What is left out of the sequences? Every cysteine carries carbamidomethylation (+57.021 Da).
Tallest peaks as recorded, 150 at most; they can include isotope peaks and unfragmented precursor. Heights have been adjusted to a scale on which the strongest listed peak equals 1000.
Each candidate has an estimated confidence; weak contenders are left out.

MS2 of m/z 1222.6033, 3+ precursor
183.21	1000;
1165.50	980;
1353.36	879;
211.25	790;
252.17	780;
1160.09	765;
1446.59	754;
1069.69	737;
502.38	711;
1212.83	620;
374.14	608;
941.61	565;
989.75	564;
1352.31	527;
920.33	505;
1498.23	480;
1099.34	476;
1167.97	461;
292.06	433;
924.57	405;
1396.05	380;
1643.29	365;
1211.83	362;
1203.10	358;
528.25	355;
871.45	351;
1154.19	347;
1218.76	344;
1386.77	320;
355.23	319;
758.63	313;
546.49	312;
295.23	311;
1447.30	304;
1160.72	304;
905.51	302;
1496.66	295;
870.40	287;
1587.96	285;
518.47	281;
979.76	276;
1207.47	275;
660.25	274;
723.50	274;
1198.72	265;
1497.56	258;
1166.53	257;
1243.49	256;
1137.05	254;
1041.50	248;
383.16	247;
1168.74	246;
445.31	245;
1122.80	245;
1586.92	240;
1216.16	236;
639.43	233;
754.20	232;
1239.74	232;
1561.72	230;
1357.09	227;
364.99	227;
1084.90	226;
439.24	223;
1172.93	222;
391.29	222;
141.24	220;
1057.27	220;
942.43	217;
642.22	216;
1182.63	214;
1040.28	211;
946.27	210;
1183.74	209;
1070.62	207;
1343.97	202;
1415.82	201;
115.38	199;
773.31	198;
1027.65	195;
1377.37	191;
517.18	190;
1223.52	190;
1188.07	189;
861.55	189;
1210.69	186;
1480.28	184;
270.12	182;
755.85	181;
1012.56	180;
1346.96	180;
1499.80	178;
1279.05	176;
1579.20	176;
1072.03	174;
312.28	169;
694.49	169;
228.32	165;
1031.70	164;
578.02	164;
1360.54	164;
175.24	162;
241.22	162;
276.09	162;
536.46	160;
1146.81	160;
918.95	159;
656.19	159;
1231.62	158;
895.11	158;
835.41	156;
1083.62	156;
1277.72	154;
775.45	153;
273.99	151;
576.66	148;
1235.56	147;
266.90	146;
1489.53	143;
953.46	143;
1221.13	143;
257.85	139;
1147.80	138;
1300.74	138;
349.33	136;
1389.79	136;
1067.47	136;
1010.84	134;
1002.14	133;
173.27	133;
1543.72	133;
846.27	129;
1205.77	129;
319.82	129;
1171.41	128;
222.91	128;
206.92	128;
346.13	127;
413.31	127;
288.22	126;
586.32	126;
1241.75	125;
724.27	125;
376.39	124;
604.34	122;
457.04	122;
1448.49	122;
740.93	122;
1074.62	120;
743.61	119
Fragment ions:
175.24: y1
276.09: y2
439.24: y3
723.50: y6
870.40: y7
941.61: y8
1069.69: y9
1182.63: y10
1239.74: y11
1386.77: y12
1499.80: y13
1586.92: y14
1352.31: y24²⁺
1396.05: y25²⁺
1446.59: y26²⁺
1496.66: y27²⁺
1165.50: y31³⁺
270.12: b3
383.16: b4
546.49: b5
775.45: b7
252.17: b3-H2O
528.25: b5-H2O
942.43: y8+i
1070.62: y9+i
1587.96: y14+i
Peptide candidates:
  ATPIYQTTSFVFDDVDHAASLFGLQAFGNIYTR (high)
Calculated monoisotopic mass: 3664.7838 Da
Precursor error: +1.2 ppm
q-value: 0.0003
Source protein: O-acetylhomoserine aminocarboxypropyltransferase (KEC54_14375, A0AAX3W9S2)
Residues: 27-59
Taxon: Methylorubrum extorquens
Stretches of unproven order: A1-T2, F10-A19, G28-I30

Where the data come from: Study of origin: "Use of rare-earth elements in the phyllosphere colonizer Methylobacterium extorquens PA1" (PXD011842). Species: Methylorubrum extorquens PA1. Recorded for this sample: strain: PA1; material: bacterial cells. Proteins were cut into peptides with trypsin. Fragment spectra were generated by HCD and measured on Orbitrap Fusion. The fragment scans are low resolution (about ±0.5 m/z).